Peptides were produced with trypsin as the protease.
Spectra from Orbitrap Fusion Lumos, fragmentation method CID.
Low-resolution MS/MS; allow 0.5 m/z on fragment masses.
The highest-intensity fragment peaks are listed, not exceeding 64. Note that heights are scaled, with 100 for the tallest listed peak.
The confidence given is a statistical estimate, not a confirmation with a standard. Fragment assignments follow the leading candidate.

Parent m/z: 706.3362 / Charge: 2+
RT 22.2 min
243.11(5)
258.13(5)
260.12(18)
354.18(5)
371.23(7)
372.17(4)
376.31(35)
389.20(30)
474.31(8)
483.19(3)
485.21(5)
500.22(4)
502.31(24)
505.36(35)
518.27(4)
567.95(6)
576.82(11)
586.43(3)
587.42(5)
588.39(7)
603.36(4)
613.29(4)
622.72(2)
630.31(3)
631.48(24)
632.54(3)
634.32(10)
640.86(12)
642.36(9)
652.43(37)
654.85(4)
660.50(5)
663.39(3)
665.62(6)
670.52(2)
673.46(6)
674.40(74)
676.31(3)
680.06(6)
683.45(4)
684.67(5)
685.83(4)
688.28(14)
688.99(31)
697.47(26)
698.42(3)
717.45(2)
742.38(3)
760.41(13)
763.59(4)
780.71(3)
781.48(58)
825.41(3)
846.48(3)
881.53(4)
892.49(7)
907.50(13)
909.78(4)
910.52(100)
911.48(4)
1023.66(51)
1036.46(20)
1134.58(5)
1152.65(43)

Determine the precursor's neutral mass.
Using (m/z − 1.00728) × 2, the mass is 1410.658 Da.

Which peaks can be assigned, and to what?
y1 376.31, y2 505.36, y3 652.43, y4 781.48, y5 910.52, y6 1023.66, y7 1152.65, y7²⁺ 576.82, y8²⁺ 640.86, b2 260.12, b3 389.20, b4 502.31, b5 631.48, b6 760.41, b7 907.50, b8 1036.46, y3-H2O 634.32, y5-H2O 892.49, y7-H2O 1134.58, b2-NH3 243.11, b3-H2O 371.23, b4-NH3 485.21, b5-H2O 613.29, b6-H2O 742.38, a4 474.31, a5 603.36, precursor-H2O²⁺ 697.47, b5 isotope 632.54, y5 isotope 911.48

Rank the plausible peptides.
MQEIEEM(ox)EK(tmt)
Probability correct: 99%
Close rivals: none close

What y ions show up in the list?
y1, y2, y3, y4, y5, y6, y7 and y8.

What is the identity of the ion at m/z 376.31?
The peak at m/z 376.31 comes from y1, that is, the last residue (K), charge 1+.

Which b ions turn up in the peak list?
b2, b3, b4, b5, b6, b7 and b8.